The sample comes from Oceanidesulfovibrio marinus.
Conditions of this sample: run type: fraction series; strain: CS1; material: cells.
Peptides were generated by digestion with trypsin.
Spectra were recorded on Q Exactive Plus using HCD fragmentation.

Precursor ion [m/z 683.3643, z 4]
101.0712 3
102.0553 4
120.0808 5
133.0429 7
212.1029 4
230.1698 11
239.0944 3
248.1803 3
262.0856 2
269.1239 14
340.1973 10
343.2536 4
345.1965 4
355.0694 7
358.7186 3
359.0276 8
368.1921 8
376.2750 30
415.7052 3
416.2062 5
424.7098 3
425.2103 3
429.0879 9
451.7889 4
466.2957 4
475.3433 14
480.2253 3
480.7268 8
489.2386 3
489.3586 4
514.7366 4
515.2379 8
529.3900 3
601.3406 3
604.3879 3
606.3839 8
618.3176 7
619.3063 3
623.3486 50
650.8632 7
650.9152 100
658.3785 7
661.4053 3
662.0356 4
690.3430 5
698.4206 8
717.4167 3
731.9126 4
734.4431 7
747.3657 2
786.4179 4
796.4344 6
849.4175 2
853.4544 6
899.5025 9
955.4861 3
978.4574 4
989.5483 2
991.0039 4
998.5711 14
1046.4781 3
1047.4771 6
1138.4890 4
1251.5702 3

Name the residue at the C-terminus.
Lysine, K.

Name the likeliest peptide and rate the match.
[TMT6plex]-EIELEDK[TMT6plex]FENM[Oxidation]GAQM[Oxidation]VK[TMT6plex]
P(correct): 98%

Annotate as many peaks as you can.
376.2750: y1, 475.3433: y2, 601.3406: b3, 658.3785: b7++, 731.9126: b8++, 796.4344: b9++, 853.4544: b10++, 955.4861: b12++, 991.0039: b13++, 101.0712: immonium Q, 102.0553: immonium E, 120.0808: immonium F, 230.1698: intact tag

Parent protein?
Chaperonin GroEL (groL, A0A6P1ZMB9), residues 58 to 74.